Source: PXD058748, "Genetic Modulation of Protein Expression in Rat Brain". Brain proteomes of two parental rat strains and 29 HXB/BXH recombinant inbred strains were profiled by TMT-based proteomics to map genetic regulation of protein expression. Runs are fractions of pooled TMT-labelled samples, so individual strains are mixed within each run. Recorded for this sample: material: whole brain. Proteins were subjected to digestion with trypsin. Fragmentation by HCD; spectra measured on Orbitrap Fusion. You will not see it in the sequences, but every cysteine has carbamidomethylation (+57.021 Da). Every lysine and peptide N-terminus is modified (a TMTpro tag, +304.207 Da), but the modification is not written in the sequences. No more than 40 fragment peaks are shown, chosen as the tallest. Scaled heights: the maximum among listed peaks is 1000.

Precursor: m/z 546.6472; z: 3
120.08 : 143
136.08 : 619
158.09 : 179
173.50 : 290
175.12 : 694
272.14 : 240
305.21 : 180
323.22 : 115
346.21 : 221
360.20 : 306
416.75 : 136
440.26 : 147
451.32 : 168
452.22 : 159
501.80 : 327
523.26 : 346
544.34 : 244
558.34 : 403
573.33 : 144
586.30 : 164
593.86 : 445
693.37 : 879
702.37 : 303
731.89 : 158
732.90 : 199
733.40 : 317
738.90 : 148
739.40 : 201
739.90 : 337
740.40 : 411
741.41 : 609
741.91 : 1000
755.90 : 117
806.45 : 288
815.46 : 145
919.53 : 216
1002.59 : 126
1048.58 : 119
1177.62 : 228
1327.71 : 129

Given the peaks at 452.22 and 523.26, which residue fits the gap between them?
The separation is 71.04, consistent with alanine (A) at residue mass 71.04.

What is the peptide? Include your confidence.
1. REELIGIAYNR	99%

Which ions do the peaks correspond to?
imm(Y) at 136.08, y1-NH3 at 158.09, y1 at 175.12, y2-NH3 at 272.14, cleaved tag at 305.21, b3^2+ at 360.20, b4^2+ at 416.75, y3 at 452.22, b6^2+ at 501.80, y4 at 523.26, b7^2+ at 558.34, b2-NH3 at 573.33, b8^2+ at 593.86, y6 at 693.37, b3-NH3 at 702.37, y7 at 806.45, b4-NH3 at 815.46, y8 at 919.53, b6 at 1002.59, y9 at 1048.58, y10 at 1177.62

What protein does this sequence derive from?
FERM domain containing kindlin 2 (Fermt2, A0A8I6G699), residues 829 to 839 (shared; other genes: 1).

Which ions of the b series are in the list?
b3, b4, b6, b7 and b8.